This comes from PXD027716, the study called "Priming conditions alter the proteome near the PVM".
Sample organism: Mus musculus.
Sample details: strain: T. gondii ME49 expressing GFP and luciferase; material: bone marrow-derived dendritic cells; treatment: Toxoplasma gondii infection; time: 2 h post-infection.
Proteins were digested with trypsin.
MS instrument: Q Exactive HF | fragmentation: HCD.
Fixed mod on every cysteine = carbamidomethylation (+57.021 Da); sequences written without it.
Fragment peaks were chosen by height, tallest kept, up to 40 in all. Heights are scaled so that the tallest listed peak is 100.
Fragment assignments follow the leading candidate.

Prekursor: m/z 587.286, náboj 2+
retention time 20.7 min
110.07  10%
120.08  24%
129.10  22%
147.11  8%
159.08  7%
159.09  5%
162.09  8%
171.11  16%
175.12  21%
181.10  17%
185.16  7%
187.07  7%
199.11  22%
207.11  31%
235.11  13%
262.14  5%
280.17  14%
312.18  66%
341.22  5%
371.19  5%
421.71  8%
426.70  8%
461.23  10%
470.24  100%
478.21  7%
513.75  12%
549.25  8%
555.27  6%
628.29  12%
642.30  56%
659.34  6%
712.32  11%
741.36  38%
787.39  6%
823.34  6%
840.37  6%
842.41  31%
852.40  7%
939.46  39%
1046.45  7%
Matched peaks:
* 175.12 = y1
* 312.18 = y2
* 555.27 = y4
* 642.30 = y5
* 741.36 = y6
* 371.19 = y6(2+)
* 842.41 = y7
* 421.71 = y7(2+)
* 939.46 = y8
* 470.24 = y8(2+)
* 513.75 = y9(2+)
* 235.11 = b2
* 461.23 = y8-H2O(2+)
* 207.11 = a2
* 171.11 = int(PT-CO)
* 181.10 = int(PT-H2O)
* 199.11 = int(PT)
* 628.29 = int(PTVSQD)
* 110.07 = H immonium
* 120.08 = F immonium
Interpretation: FSPTVSQDHR (confidence 99%)
Modified residues: none
Molecular formula: C50H76N16O17
Monoisotopic mass: 1172.5574 Da
Intensity explained: 77%
Bonds covered: 8 of 9
Protein match: E3 ubiquitin-protein ligase RNF213 (Rnf213, E9Q555)
Protein positions: 3993-4002
Measured neutral mass: 1172.557 Da
Residues the ladder does not order: Q7-D8